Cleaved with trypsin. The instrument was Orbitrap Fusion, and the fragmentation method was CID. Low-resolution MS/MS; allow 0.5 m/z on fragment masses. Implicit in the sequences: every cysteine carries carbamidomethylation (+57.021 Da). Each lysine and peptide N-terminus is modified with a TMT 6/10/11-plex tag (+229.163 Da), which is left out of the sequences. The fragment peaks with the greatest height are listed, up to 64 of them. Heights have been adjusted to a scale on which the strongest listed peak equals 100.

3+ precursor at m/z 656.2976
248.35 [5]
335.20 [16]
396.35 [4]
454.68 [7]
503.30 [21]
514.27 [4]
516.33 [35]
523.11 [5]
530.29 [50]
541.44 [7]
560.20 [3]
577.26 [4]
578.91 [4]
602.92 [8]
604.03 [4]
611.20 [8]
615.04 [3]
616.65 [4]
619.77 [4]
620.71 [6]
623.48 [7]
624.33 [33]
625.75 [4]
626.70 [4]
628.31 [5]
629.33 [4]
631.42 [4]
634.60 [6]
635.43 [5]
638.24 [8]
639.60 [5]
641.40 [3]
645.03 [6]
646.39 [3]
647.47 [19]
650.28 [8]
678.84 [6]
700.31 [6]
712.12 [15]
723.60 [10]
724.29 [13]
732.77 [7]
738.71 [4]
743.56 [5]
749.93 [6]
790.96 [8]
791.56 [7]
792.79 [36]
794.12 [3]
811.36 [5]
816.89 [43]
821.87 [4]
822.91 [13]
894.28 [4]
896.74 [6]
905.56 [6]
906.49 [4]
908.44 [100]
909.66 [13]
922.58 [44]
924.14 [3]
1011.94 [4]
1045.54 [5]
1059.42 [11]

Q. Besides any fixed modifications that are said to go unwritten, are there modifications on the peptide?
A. None.

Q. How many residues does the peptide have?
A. Peptide length = 14 residues.

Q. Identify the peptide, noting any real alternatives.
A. ASDQCMHPVTFECR
Confidence: 99%

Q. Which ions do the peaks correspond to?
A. y2 at 335.20 | y7(2+) at 454.68 | b3 at 503.30 | b7(2+) at 530.29 | b8(2+) at 578.91 | y4 at 611.20 | b9(2+) at 628.31 | b4 at 631.42 | b10(2+) at 678.84 | y5 at 712.12 | y11-NH3(2+) or y11-H2O(2+) at 724.29 | y6 at 811.36 | b12(2+) at 816.89 | y7 at 908.44 | b6 at 922.58 | y8 at 1045.54 | b7 at 1059.42